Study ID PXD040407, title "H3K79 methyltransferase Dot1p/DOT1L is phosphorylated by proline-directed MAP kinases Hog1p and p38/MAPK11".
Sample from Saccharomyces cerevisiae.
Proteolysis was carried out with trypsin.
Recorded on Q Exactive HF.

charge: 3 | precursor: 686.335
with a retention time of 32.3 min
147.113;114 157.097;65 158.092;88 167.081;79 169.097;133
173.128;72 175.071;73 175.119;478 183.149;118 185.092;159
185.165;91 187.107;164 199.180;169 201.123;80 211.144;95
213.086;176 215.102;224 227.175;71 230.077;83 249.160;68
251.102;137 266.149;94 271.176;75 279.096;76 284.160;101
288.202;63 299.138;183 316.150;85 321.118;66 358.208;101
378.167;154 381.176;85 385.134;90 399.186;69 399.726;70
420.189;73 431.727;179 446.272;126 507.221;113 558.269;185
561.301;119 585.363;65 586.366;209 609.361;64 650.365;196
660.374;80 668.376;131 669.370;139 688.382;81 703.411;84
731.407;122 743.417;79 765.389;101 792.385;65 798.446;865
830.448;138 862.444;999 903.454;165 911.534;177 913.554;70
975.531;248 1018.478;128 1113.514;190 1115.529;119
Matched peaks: y1 +R = 175.119, y5 = 650.365, y6 +D = 765.389, y7 +P = 862.444, y7(2+) = 431.727, y8 +I = 975.531, b2 +VD = 215.102, b3 +Y = 378.167, y1-NH3 = 158.092, y5-CH4SO = 586.366, y7-CH4SO = 798.446, y7-CH4SO(2+) = 399.726, y8-CH4SO = 911.534, a2 = 187.107, internal PSV-H2O = 266.149, internal PSV = 284.160, internal DLS = 316.150
Plausible peptides:
* VDYYSNGPSVIPDLSM[+15.9949]KR - 0.90
Modified residues: oxidation on M16; Calculated mass: 2055.9935 Da; Intensity explained: 47%; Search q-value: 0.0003; Measured neutral mass: 2055.983 Da; Order not shown by the fragments: V1-D2, Y4-V10, L14-K17